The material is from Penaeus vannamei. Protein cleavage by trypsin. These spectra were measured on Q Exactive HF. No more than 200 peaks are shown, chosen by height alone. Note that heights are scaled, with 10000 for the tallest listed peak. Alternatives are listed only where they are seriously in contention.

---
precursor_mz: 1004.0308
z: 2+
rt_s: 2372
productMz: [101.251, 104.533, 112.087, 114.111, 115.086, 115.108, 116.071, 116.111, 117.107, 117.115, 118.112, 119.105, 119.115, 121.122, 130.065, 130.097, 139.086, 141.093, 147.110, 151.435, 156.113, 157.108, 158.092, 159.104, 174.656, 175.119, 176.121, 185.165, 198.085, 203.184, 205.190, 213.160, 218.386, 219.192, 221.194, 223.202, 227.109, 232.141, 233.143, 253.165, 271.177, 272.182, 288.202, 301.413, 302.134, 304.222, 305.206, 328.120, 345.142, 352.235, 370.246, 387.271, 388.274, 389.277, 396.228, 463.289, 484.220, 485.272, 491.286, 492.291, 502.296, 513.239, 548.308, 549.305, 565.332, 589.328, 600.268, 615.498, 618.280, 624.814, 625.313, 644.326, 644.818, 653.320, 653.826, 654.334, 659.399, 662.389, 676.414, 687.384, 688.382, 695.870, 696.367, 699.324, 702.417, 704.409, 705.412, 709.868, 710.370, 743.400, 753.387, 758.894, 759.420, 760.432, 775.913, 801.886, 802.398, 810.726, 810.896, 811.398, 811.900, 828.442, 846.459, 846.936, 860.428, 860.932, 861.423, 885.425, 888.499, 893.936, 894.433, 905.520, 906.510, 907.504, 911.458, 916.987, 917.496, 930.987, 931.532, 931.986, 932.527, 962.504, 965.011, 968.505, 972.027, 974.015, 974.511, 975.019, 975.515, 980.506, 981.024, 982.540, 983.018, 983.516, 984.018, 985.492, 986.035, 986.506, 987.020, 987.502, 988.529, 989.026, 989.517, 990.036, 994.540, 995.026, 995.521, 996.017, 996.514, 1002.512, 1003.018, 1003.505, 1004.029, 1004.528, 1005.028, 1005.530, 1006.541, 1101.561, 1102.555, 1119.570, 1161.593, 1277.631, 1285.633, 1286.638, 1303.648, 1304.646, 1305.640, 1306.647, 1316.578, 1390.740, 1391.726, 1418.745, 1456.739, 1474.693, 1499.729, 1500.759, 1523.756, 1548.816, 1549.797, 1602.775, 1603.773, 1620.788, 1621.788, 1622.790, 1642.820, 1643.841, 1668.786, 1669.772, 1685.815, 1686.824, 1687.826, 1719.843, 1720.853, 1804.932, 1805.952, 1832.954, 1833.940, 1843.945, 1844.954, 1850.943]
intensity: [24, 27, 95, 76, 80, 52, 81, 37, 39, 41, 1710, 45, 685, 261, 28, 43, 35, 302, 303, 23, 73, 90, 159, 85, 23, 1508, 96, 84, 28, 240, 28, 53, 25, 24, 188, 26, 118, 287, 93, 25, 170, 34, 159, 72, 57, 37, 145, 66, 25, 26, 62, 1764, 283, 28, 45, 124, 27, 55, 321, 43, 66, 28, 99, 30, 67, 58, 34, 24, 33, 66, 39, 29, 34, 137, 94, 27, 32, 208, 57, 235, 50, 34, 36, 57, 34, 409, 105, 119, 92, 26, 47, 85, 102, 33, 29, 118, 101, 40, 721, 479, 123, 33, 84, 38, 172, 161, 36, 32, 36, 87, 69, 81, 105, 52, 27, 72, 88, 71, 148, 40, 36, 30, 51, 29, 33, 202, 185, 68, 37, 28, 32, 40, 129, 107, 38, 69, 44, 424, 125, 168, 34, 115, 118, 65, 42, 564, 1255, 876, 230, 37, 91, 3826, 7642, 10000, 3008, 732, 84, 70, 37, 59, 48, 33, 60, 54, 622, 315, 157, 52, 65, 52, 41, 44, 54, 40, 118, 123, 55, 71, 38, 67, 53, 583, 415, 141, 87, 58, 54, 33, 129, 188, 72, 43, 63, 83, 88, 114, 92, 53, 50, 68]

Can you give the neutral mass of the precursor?
It comes to 2006.047 Da, via (m/z − 1.00728) × 2.

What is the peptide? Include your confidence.
(itraq8)-WGRPSDSASGISDVLR
Est. probability: 0.99
Next best: -

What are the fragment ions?
112.087 Imm-R-NH3, 114.111 reporter, 115.108 reporter, 116.111 reporter, 117.107 reporter, 117.115 reporter, 118.112 reporter, 119.105 reporter, 119.115 reporter, 121.122 reporter, 157.108 y1-H2O, 158.092 y1-NH3, 175.119 y1, 176.121 y1 iso1, 185.165 int(VL-CO), 213.160 int(VL), 271.177 y2-NH3, 272.182 y2-NH3 iso1, 288.202 y2, 302.134 int(SDV), 370.246 y3-NH3, 387.271 y3, 388.274 y3 iso1, 389.277 y3 iso2, 463.289 a1, 485.272 y4-NH3, 491.286 b1, 492.291 b1 iso1, 502.296 y4, 548.308 b2, 589.328 y5, 624.814 b9²⁺, 625.313 b9²⁺ iso1, 644.326 b10-H2O²⁺, 644.818 b10-NH3²⁺, 653.320 b10²⁺, 653.826 b10²⁺ iso1, 676.414 a3, 687.384 b3-NH3, 688.382 b3-NH3 iso1, 702.417 y6, 704.409 b3, 705.412 b3 iso1, 709.868 b11²⁺, 710.370 b11²⁺ iso1, 753.387 b12²⁺, 758.894 y15²⁺, 759.420 y7, 801.886 b13-H2O²⁺, 802.398 b13-NH3²⁺, 810.896 b13²⁺, 811.398 b13²⁺ iso1, 811.900 b13²⁺ iso2, 828.442 y8-H2O, 846.459 y8, 860.428 b14²⁺, 860.932 b14²⁺ iso1, 888.499 b5, 916.987 b15²⁺, 917.496 y9, 986.506 b6-NH3, 987.502 b6-NH3 iso1, 995.026 prec-H2O²⁺, 995.521 prec-NH3²⁺, 996.017 prec-NH3²⁺ iso1, 996.514 prec-NH3²⁺ iso2, 1004.029 prec²⁺, 1004.528 prec²⁺ iso1, 1005.028 prec²⁺ iso2, 1005.530 prec²⁺ iso3, 1101.561 y11-H2O, 1102.555 y11-H2O iso1, 1119.570 y11, 1161.593 b8, 1285.633 y13-H2O, 1286.638 y13-H2O iso1, 1303.648 y13, 1304.646 y13 iso1, 1305.640 y13 iso2, 1306.647 y13 iso3, 1390.740 a11, 1418.745 b11, 1499.729 y15-NH3, 1602.775 b13-H2O, 1603.773 b13-H2O iso1, 1620.788 b13, 1621.788 b13 iso1, 1622.790 b13 iso2, 1719.843 b14, 1720.853 b14 iso1, 1832.954 b15

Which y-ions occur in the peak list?
y1, y2, y3, y4, y5, y6, y7, y8, y9, y11, y13 and y15.

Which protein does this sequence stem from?
Chymotrypsin BI (Q00871), residues 169 to 184 (not unique: other genes encoding it, 1).